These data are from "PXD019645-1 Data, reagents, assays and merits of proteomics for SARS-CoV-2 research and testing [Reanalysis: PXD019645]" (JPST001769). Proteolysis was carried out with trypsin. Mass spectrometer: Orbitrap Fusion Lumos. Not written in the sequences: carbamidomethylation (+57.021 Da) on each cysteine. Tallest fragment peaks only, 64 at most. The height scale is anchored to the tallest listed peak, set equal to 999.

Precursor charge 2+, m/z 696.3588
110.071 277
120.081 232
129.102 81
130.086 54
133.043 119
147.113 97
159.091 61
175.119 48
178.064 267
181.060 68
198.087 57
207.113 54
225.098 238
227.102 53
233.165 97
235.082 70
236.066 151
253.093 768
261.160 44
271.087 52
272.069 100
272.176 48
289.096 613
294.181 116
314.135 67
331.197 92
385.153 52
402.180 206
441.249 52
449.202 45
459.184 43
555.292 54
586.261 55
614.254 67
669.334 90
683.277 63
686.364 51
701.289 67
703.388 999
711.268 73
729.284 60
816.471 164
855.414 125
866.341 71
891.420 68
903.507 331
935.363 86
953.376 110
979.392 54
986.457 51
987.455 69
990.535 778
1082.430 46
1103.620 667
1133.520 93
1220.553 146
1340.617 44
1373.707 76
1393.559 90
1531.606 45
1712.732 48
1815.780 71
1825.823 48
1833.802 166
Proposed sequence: CQLSSLPGNIFR, 99%
Mods: only the fixed ones
Molecular formula: C60H98N18O18S
Matched intensity: 49%
Backbone bonds with an ion: 6 of 11
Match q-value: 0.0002
Measured neutral mass: 1390.703 Da
Peak labels:
175.119  y1
703.388  y6
816.471  y7
903.507  y8
990.535  y9
1103.620  y10
289.096  b2
402.180  b3
686.364  y6-NH3
271.087  b2-H2O
272.069  b2-NH3
385.153  b3-NH3
133.043  a1
233.165  int(IF-CO)
261.160  int(IF)
120.081  Imm-F